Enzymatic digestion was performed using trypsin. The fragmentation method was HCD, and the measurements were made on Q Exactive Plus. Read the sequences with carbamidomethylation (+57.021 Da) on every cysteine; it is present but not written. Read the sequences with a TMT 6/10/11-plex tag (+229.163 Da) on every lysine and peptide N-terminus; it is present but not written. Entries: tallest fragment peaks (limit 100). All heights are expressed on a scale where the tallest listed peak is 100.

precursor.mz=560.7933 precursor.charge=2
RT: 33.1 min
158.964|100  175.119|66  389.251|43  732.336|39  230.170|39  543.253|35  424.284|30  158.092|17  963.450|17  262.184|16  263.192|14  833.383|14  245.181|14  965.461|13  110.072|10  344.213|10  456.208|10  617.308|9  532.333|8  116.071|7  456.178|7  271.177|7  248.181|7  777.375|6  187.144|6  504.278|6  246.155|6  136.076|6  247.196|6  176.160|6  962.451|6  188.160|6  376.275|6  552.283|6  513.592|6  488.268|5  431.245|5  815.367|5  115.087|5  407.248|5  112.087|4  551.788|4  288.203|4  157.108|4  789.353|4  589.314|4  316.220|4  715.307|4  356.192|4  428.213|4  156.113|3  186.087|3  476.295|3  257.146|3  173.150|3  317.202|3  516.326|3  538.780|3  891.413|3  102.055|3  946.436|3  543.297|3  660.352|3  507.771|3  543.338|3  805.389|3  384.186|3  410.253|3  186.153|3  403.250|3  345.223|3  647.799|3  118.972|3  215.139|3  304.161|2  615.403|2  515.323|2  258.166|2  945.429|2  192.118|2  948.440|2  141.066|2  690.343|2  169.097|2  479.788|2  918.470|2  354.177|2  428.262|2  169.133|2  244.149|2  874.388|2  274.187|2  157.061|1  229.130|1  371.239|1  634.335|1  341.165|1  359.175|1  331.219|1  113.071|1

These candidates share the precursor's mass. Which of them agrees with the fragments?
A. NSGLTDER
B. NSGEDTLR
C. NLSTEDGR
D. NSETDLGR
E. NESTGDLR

Candidate B. Match counts for b and y ions: 7 for A, 12 for B, 3 for C, 6 for D and 5 for E.

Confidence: secure, 99%
Explained peaks: 175.12 [y1]; 389.25 [y3]; 732.34 [b5]; 230.17 [cleaved tag]; 158.09 [y1-NH3]; 833.38 [b6]; 344.21 [b1]; 617.31 [b4]; 271.18 [y2-NH3]; 777.38 [y7]; 504.28 [y4]; 552.28 [precursor-NH3++]; 488.27 [b3]; 431.25 [b2]; 815.37 [b6-H2O]; 112.09 [imm R-NH3]; 551.79 [precursor-H2O++]; 288.20 [y2]; 157.11 [y1-H2O]; 589.31 [a4]; 316.22 [a1]; 715.31 [b5-NH3]; 102.06 [imm E]; 805.39 [a6]; 403.25 [a2]; 690.34 [y6]; 371.24 [y3-H2O]